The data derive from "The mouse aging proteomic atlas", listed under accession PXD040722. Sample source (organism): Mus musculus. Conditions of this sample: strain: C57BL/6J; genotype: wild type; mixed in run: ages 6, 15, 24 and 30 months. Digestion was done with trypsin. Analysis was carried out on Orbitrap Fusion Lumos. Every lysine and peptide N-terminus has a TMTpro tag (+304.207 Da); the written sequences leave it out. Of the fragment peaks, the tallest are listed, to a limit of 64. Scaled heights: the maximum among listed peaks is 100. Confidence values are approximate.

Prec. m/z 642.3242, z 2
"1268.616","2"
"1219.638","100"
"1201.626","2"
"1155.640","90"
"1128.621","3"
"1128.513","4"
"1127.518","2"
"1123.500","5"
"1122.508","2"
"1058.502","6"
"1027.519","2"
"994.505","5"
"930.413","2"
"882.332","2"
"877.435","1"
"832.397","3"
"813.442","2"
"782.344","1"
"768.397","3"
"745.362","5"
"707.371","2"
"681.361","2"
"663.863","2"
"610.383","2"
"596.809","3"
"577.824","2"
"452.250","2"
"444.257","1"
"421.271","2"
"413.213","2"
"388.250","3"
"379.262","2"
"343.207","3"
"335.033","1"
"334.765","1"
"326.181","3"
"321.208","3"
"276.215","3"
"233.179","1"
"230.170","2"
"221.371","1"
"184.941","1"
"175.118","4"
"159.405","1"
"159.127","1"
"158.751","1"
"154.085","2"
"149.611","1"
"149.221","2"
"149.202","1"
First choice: M(+15.99)SPAM(+15.99)SPAR, strong, 90%
Calculated monoisotopic mass: 1282.6334 Da | Precursor error: +0.3 ppm | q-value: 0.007 | Protein: Titin (Ttn, A2ASS6) | Neutral mass: 1282.634 Da
Peak assignments: y1 (175.118) | y3 (343.207) | y7 (745.362) | y8 (832.397) | b1 (452.250) | b4 (707.371) | y3-NH3 (326.181) | y4-NH3 (413.213) | y8-CH4SO (768.397) | b6-CH4SO (877.435)